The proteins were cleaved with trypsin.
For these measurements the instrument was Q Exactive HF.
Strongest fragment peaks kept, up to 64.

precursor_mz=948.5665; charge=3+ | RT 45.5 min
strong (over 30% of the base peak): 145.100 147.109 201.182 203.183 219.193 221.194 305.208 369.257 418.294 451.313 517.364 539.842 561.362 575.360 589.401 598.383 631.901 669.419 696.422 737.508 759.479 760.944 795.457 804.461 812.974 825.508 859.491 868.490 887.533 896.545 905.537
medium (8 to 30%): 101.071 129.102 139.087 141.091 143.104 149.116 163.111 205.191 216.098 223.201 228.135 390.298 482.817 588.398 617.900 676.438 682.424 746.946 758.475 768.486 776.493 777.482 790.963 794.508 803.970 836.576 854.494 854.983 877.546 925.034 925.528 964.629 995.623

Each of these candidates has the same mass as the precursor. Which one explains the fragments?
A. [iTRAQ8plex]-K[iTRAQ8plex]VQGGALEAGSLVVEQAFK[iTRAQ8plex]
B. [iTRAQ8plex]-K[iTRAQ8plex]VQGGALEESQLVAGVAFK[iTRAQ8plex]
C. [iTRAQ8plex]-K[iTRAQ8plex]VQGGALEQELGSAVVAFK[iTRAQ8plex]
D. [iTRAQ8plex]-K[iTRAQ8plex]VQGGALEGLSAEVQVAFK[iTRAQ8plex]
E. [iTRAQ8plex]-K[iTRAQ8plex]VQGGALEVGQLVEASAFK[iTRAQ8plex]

Choose B, [iTRAQ8plex]-K[iTRAQ8plex]VQGGALEESQLVAGVAFK[iTRAQ8plex]. Matching b and y ions: 13 for A, 19 for B, 13 for C, 16 for D and 12 for E.

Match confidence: 99%
Fragment annotation: immonium Q 101.071; internal SQ 216.098; b1++ 369.257; y1 451.313; b3++ 482.817; b5++ 539.842; b6++ 575.360; y2 598.383; b7++ 631.901; y3 669.419; b8++ 696.422; b1 737.508; b9++ 760.944; y4 768.486; b10-H2O++ 795.457; b10++ 804.461; y5 825.508; b2 836.576; b11-H2O++ 859.491; b11++ 868.490; y6 896.545; b12++ 925.034; b12++ M+1 925.528; b3 964.629